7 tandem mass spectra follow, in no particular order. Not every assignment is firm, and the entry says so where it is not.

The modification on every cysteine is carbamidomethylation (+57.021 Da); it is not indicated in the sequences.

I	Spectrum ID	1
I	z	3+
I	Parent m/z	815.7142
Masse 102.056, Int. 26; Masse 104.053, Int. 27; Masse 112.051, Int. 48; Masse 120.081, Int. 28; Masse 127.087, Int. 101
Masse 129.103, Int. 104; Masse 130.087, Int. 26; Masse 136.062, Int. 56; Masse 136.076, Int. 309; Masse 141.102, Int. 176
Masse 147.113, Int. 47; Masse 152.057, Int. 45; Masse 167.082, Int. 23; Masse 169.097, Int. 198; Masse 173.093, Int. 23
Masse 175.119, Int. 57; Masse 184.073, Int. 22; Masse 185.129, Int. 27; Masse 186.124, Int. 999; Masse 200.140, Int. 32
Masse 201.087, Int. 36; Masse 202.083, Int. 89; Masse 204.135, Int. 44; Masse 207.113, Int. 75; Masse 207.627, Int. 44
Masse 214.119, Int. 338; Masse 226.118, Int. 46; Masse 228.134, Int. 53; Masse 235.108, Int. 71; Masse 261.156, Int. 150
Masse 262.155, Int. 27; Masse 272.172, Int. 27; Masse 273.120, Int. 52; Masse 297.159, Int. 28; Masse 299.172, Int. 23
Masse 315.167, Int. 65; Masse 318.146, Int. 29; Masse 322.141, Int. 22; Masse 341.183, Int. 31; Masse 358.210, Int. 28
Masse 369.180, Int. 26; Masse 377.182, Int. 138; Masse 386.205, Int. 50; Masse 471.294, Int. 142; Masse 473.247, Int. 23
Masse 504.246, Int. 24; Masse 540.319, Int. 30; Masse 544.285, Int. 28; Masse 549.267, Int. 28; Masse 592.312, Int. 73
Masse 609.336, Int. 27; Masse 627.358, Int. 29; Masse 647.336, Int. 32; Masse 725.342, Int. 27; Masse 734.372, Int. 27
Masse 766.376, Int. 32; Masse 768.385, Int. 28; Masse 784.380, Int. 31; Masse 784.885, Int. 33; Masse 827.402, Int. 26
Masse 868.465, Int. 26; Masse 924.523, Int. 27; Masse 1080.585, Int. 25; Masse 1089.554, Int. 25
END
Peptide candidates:
1) NVYASNLAETDAGTANKSS(+79.97)PLGGK (confidence 75%)
2) NVYASNLAETDAGTANKS(+79.97)SPLGGK (confidence 10%)
Fragment matches (top candidate):
- 102.056: imm E
- 129.103: y1-H2O
- 130.087: y1-NH3
- 136.076: imm Y
- 147.113: y1
- 173.093: TA internal
- 184.073: SN-H2O internal
- 185.129: LA internal
- 186.124: a2
- 200.140: NL-CO internal
- 201.087: AE internal
- 202.083: SN internal
- 204.135: y2
- 207.113: YA-CO internal
- 214.119: b2
- 228.134: NL internal
- 235.108: YA internal
- 261.156: y3
- 273.120: ASN internal
- 299.172: NLA internal
- 315.167: SNL internal
- 322.141: YAS internal
- 377.182: b3
- 386.205: ASNL internal
- 471.294: y5
- 540.319: y6-H3PO4

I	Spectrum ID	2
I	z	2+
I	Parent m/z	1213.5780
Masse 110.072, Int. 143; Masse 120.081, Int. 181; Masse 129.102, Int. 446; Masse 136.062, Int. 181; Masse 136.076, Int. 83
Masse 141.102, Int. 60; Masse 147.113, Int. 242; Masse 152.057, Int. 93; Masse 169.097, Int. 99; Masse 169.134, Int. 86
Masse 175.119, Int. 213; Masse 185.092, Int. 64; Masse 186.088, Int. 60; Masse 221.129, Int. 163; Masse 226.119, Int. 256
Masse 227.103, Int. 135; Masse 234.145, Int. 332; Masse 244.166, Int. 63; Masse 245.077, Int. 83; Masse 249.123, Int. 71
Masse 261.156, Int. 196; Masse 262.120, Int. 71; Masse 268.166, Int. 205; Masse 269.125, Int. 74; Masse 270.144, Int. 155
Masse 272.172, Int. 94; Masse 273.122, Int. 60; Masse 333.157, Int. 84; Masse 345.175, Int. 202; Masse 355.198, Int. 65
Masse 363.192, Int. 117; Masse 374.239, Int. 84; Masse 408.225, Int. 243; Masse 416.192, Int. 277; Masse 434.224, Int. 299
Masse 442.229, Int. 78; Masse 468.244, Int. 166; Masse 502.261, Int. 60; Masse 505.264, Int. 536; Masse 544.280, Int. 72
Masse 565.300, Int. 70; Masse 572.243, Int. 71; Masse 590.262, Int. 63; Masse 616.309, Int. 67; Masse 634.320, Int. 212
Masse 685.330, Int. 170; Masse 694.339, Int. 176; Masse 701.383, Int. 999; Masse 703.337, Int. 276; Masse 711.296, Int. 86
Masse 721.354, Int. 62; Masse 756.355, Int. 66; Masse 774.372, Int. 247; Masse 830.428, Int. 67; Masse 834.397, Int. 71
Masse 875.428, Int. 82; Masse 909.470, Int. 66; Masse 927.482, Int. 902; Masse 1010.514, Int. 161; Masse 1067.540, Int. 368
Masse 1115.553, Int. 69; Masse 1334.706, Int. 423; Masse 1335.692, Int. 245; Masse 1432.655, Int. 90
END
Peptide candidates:
1) TFGGASSLATTPAVGT(+79.97)PEPVAAESK (confidence 99%)
Fragment matches:
- 120.081: imm F
- 129.102: y1-H2O
- 141.102: PA-CO internal
- 147.113: y1
- 169.097: PA internal
- 186.088: GGA internal
- 221.129: a2
- 227.103: PE internal
- 234.145: y2
- 249.123: b2
- 262.120: FGG internal
- 268.166: PAV internal
- 270.144: TPA internal
- 273.122: GGAS internal
- 333.157: FGGA internal
- 345.175: y3-H2O
- 363.192: y3
- 416.192: b5-H2O
- 434.224: y4
- 468.244: PVAAE internal
- 505.264: y5
- 565.300: PEPVAA internal
- 590.262: b7-H2O
- 701.383: y7
- 703.337: b8-H2O
- 721.354: b8
- 774.372: b9-H2O
- 830.428: y8
- 875.428: b10-H2O
- 909.470: y9-H2O
- 927.482: y9
- 1010.514: y10-H3PO4
- 1067.540: y11-H3PO4
- 1334.706: y14-H3PO4
- 1432.655: y14

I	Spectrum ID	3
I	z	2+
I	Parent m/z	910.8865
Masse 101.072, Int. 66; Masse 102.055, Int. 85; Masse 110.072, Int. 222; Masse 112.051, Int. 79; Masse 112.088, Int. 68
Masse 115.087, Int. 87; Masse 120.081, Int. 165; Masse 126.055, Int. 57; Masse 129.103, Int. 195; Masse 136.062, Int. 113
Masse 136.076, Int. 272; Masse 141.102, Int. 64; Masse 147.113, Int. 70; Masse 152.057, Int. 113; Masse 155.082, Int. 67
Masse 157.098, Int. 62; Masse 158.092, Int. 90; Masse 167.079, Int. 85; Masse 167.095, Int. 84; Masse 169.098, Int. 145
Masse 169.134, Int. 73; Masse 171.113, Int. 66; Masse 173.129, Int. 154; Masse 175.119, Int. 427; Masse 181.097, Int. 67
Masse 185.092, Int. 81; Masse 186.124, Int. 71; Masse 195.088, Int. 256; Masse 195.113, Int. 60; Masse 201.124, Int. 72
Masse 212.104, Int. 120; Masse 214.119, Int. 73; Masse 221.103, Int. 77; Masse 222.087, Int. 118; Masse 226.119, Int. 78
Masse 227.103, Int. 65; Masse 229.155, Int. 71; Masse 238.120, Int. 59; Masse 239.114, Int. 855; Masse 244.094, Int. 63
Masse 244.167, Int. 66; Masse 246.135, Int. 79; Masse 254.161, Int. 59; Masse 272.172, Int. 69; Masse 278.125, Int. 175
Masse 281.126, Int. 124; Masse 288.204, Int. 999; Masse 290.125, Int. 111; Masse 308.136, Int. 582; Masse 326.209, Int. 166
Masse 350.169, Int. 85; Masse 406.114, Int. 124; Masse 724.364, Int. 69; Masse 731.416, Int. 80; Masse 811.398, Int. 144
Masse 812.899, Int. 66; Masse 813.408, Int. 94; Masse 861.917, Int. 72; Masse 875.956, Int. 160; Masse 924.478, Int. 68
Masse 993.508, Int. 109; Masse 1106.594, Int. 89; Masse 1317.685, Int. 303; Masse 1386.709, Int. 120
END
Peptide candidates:
1) THS(+79.97)PNIS(+79.97)ISSAYDLR (confidence 99%)
Fragment matches:
- 110.072: imm H
- 112.088: imm R-NH3
- 136.076: imm Y
- 158.092: y1-NH3
- 173.129: IS-CO internal
- 175.119: y1
- 201.124: IS internal
- 212.104: PN internal
- 221.103: b2-H2O
- 239.114: b2
- 288.204: y2
- 308.136: b3-H3PO4
- 406.114: b3
- 724.364: y6
- 811.398: y7
- 924.478: y8
- 993.508: y9-H3PO4
- 1106.594: y10-H3PO4
- 1317.685: y12-H3PO4

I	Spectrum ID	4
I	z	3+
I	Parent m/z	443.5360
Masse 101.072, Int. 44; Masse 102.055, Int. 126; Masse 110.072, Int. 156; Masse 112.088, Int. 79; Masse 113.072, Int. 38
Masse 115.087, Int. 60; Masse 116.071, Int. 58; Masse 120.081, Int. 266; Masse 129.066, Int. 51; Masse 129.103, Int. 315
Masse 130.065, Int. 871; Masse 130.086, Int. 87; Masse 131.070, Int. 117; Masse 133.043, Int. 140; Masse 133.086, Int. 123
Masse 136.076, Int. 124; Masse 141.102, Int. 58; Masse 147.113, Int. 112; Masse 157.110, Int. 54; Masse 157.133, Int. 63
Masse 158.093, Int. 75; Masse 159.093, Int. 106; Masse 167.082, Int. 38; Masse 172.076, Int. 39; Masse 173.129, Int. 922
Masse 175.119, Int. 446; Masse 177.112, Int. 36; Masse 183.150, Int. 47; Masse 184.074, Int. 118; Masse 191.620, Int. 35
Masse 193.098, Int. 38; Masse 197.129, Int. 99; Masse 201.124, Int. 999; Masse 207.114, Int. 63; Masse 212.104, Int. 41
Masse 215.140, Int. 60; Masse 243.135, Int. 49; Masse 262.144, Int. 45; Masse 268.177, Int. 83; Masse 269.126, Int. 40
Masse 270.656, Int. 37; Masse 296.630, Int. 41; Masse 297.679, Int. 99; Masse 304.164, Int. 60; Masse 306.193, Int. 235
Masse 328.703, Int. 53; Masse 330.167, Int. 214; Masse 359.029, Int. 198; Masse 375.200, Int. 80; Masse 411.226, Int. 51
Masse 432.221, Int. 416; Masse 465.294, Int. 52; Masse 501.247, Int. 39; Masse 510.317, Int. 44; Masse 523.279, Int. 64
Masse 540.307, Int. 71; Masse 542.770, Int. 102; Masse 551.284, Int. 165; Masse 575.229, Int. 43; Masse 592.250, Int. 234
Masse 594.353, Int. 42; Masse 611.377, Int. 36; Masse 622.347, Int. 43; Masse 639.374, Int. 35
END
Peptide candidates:
1) KRWS(+79.97)VCGAER (confidence 99%)
Fragment matches:
- 102.055: imm E
- 112.088: imm R-NH3
- 133.043: imm C(cam)
- 157.110: y1-H2O
- 158.093: y1-NH3
- 159.093: imm W
- 175.119: y1
- 268.177: b2-NH3
- 270.656: b4-H3PO4^2+
- 296.630: y5^2+
- 304.164: y2
- 375.200: y3
- 432.221: y4
- 540.307: b4-H3PO4
- 575.229: y5-NH3
- 592.250: y5
- 639.374: b5-H3PO4

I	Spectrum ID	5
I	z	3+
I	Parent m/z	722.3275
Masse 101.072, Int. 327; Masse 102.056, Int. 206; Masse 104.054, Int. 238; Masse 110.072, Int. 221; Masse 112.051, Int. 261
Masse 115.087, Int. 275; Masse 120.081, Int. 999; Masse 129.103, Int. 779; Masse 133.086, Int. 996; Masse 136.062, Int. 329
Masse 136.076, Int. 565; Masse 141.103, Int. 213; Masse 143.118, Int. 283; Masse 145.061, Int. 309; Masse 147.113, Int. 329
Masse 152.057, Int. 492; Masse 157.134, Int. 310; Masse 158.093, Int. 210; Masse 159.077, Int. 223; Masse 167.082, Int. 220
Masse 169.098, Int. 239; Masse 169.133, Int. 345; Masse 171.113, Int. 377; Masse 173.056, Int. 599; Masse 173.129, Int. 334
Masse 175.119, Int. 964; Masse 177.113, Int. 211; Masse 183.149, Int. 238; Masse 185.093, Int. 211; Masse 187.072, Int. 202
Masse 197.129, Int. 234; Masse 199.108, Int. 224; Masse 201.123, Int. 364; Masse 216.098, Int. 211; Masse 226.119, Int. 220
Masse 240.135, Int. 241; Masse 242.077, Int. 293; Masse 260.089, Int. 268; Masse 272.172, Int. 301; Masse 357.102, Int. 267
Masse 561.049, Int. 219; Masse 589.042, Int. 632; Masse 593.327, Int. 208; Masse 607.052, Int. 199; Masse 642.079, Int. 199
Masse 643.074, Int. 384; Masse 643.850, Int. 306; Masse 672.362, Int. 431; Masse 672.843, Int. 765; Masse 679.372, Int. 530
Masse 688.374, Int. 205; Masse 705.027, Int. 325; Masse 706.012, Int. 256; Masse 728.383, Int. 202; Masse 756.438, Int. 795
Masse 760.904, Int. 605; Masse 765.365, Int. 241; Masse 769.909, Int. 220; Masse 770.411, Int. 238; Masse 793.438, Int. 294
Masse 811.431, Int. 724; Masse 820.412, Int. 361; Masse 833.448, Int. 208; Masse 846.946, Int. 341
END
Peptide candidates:
1) DGSDATYATGRFS(+79.97)PTGVAGVR (confidence 98%)
Fragment matches:
- 120.081: imm F
- 136.076: imm Y
- 145.061: a2
- 158.093: y1-NH3
- 173.056: b2
- 175.119: y1
- 242.077: b3-H2O
- 260.089: b3
- 357.102: b4-H2O
- 593.327: y12-H3PO4^2+
- 643.850: y13-H3PO4^2+
- 679.372: y14-H3PO4^2+
- 756.438: y8
- 760.904: y15-H3PO4^2+
- 811.431: y16-H3PO4^2+
- 846.946: y17-H3PO4^2+

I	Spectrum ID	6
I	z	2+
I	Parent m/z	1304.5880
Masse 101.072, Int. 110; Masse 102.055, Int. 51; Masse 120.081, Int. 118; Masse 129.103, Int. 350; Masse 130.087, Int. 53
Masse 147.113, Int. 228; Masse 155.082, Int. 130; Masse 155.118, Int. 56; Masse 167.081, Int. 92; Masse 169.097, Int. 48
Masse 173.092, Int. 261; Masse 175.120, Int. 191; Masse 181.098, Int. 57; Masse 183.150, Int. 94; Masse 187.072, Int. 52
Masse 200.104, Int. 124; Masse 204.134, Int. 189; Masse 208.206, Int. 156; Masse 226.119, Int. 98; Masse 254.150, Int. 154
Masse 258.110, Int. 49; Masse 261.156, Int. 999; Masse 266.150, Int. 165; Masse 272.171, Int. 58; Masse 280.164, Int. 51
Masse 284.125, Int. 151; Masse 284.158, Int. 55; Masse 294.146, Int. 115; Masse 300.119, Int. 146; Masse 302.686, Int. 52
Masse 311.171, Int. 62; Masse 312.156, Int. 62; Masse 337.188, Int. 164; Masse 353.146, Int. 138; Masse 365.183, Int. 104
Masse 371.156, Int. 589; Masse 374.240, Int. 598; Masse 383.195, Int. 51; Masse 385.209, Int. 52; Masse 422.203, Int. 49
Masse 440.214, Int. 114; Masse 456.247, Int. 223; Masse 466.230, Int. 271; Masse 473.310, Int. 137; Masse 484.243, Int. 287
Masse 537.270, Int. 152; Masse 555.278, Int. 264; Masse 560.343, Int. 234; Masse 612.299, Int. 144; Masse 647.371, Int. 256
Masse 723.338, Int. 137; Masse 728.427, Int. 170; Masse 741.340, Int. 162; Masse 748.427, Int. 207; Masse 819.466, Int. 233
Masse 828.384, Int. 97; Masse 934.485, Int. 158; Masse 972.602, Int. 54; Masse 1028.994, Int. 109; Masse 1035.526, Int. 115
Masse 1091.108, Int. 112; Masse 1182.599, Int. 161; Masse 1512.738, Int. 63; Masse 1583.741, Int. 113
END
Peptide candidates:
1) ATES(+79.97)IAGESVANSEFTDATSSVIGGK (confidence 75%)
2) AT(+79.97)ESIAGESVANSEFTDATSSVIGGK (confidence 15%)
3) ATESIAGES(+79.97)VANSEFTDATSSVIGGK (confidence 10%)
Fragment matches (top candidate):
- 102.055: imm E
- 120.081: imm F
- 129.103: y1-H2O
- 130.087: y1-NH3
- 147.113: y1
- 155.082: b2-H2O
- 173.092: b2
- 187.072: GE internal
- 204.134: y2
- 258.110: AGE internal
- 261.156: y3
- 284.125: b3-H2O
- 371.156: b4-H3PO4
- 374.240: y4
- 473.310: y5
- 484.243: b5-H3PO4
- 555.278: b6-H3PO4
- 560.343: y6
- 612.299: b7-H3PO4
- 647.371: y7
- 741.340: b8-H3PO4
- 748.427: y8
- 819.466: y9
- 828.384: b9-H3PO4
- 934.485: y10
- 1035.526: y11
- 1182.599: y12
- 1512.738: y15
- 1583.741: y16

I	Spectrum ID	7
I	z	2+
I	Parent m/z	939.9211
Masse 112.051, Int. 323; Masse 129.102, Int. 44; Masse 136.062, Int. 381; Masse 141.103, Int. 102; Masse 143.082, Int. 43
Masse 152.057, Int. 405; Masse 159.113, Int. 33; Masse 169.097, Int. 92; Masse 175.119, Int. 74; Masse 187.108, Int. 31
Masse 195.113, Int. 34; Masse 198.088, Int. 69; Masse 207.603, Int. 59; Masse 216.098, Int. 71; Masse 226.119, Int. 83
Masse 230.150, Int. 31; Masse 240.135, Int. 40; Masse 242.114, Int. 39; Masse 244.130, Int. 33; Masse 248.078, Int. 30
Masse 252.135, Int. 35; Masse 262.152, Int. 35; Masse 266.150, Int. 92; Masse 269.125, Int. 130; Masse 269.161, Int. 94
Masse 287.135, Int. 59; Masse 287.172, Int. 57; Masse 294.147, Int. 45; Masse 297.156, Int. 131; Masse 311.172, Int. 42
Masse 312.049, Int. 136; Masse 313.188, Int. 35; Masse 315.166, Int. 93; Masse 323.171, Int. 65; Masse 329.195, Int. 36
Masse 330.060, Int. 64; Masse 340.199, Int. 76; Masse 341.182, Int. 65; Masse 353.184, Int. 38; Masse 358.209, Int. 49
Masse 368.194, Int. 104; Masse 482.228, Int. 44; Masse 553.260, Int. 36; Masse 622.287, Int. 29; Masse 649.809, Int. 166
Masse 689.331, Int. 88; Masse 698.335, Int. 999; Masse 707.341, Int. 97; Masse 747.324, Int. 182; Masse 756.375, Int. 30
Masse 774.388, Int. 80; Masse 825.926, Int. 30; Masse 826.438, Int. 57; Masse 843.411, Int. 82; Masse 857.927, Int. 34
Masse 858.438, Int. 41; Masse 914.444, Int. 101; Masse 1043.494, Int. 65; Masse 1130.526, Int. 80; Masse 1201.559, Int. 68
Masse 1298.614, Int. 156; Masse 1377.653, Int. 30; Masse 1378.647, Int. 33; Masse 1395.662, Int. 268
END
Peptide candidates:
1) AGSVAPPASEAS(+79.97)GGGGGGAVSR (confidence 95%)
Fragment matches:
- 141.103: AP-CO internal
- 159.113: SV-CO internal
- 169.097: AP internal
- 175.119: y1
- 187.108: SV internal
- 195.113: PP internal
- 198.088: b3-H2O
- 216.098: b3
- 226.119: GSV-H2O internal
- 244.130: GSV internal
- 262.152: y2
- 266.150: APP internal
- 287.172: a4
- 297.156: b4-H2O
- 315.166: b4
- 353.184: PPAS internal
- 368.194: b5-H2O
- 482.228: PPASE internal
- 553.260: PPASEA internal
- 649.809: y16-H3PO4^2+
- 698.335: y17-H3PO4^2+
- 747.324: y17^2+
- 756.375: y10-H2O
- 774.388: y10
- 843.411: y11-H3PO4
- 914.444: y12-H3PO4
- 1043.494: y13-H3PO4
- 1130.526: y14-H3PO4
- 1201.559: y15-H3PO4
- 1298.614: y16-H3PO4
- 1395.662: y17-H3PO4

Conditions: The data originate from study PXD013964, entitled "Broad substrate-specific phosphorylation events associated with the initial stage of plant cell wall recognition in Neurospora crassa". Sample source (organism): Neurospora crassa. Digestion: trypsin. Note that the instrument was Q Exactive.